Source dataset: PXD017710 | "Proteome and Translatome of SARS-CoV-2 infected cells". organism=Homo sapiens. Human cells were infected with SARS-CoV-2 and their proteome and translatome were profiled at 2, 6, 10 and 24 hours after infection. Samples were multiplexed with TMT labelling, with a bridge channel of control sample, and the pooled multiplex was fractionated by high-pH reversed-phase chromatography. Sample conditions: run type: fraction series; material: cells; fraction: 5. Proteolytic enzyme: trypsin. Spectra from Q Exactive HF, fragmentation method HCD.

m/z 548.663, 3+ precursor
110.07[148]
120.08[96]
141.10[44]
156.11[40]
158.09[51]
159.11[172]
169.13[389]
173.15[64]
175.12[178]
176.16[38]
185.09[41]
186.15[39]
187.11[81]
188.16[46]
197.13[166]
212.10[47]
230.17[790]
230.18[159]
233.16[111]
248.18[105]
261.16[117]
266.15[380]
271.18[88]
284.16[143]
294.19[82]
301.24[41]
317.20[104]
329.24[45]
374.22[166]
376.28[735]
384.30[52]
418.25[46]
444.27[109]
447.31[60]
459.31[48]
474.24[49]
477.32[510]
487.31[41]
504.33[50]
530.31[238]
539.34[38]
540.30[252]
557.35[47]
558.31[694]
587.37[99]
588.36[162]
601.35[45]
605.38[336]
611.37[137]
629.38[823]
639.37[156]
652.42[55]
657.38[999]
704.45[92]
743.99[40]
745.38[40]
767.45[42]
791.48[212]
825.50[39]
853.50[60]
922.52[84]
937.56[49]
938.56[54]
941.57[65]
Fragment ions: 376.28 (y1) | 477.32 (y2) | 605.38 (y3) | 704.45 (y4) | 791.48 (y5) | 317.20 (b1) | 374.22 (b2) | 558.31 (b4) | 657.38 (b5) | 853.50 (b7) | 459.31 (y2-H2O) | 587.37 (y3-H2O) | 588.36 (y3-NH3) | 294.19 (y3-H2O^2) | 540.30 (b4-H2O) | 639.37 (b5-H2O) | 922.52 (b8-H2O) | 530.31 (a4) | 629.38 (a5) | 825.50 (a7) | 159.11 (int(SV-CO)) | 169.13 (int(VP-CO)) | 185.09 (int(PS)) | 187.11 (int(SV)) | 197.13 (int(VP)) | 266.15 (int(PSV-H2O)) | 284.16 (int(PSV)) | 230.17 (tag ion)
Ranking:
1. (+229.16)-SGPSVPVSVQTK(+229.16) 0.99
Mods: a TMT 6/10/11-plex tag on the N-terminus and a TMT 6/10/11-plex tag on K12
Molecular formula: C67[13C]8H128N16[15N]2O22
Residues the ladder does not order: P3-S4, P6-V7